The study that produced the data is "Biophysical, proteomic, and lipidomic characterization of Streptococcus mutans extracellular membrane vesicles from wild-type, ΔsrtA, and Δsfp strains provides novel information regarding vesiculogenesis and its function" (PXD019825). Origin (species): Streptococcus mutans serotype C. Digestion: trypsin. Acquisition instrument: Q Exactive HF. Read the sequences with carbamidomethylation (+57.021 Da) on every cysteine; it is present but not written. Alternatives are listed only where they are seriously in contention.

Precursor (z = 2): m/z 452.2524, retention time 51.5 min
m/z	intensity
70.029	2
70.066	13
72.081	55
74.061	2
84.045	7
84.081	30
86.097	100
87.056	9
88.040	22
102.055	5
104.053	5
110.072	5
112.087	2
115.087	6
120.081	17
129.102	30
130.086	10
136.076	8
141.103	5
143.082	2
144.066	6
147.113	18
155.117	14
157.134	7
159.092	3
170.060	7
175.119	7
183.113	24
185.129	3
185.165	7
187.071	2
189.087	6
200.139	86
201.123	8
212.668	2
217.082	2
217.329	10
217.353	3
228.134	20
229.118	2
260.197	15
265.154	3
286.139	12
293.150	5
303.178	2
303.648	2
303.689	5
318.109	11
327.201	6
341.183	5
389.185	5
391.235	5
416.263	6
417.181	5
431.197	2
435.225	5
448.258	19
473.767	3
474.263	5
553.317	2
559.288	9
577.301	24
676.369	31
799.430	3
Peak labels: 147.113 = y(1) +K, 260.197 = y(2) +L, 391.235 = y(3) +M, 448.258 = y(4) +G, 577.301 = y(5) +E, 676.369 = y(6) +V, 228.134 = b(2) +NL, 327.201 = b(3) +V, 129.102 = y(1)-H2O, 130.086 = y(1)-NH3, 559.288 = y(5)-H2O, 87.056 = a(1), 200.139 = a(2), 187.071 = int EG, 201.123 = int VE-CO, 229.118 = int VE, 286.139 = int VEG, 318.109 = int EGM, 417.181 = int VEGM, 431.197 = int EGML, 72.081 = imm. V, 84.045 = imm. E-H2O, 84.081 = imm. K-NH3, 86.097 = imm. L/I, 102.055 = imm. E, 104.053 = imm. M
Best match: NLVEGMLK, 99%
PTMs: none; Molecular formula: C39H70N10O12S; Theoretical neutral mass: 902.4895 Da; Cleavages seen: 6 of 7; Measured neutral mass: 902.490 Da; Residues whose order the peaks leave open: N1-L2